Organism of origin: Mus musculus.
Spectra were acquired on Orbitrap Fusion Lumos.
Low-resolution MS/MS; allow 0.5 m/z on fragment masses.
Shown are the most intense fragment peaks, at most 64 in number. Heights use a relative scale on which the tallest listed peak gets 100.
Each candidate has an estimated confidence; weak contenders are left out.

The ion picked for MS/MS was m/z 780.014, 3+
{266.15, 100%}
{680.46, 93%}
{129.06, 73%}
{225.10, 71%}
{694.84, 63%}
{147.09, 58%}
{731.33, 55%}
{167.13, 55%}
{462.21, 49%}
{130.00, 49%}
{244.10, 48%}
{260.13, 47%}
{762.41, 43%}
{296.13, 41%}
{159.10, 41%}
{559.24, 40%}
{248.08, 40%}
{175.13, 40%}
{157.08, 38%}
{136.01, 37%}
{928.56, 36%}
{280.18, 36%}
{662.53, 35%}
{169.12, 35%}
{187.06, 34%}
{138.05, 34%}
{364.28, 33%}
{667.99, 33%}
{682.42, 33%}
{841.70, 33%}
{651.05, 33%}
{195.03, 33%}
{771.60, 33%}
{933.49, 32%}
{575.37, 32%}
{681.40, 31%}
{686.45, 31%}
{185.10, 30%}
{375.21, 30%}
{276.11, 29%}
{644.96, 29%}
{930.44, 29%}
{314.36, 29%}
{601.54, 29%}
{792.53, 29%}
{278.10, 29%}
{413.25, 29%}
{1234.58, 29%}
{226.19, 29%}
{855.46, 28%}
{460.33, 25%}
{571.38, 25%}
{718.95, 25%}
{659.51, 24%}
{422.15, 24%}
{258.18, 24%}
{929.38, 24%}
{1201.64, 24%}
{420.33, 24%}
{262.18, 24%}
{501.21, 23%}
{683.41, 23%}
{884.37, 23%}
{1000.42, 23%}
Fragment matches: y1 = 147.09, y2 = 260.13, y15(2+) = 841.70, b2 = 225.10, b3 = 296.13, y1-H2O = 129.06, y8-H3PO4 = 928.56, y11-H3PO4 = 1201.64, y11-H3PO4(2+) = 601.54, b3-H2O = 278.10, b4-H2O = 375.21, b5-H3PO4 = 462.21, b6-H3PO4(2+) = 280.18, b9-H3PO4(2+) = 422.15, b6-H3PO4 or b16(3+) = 559.24, y8-H3PO4 13C = 929.38
Peptide call: HSAPS[Phospho]PPVSVGSEEHPHS[Phospho]VLK 45% / HSAPS[Phospho]PPVSVGS[Phospho]EEHPHSVLK 40% / HSAPS[Phospho]PPVS[Phospho]VGSEEHPHSVLK 10%
Protein match: Purine-rich element-binding protein gamma (Purg, Q8R4E6) | Neutral mass: 2337.020 Da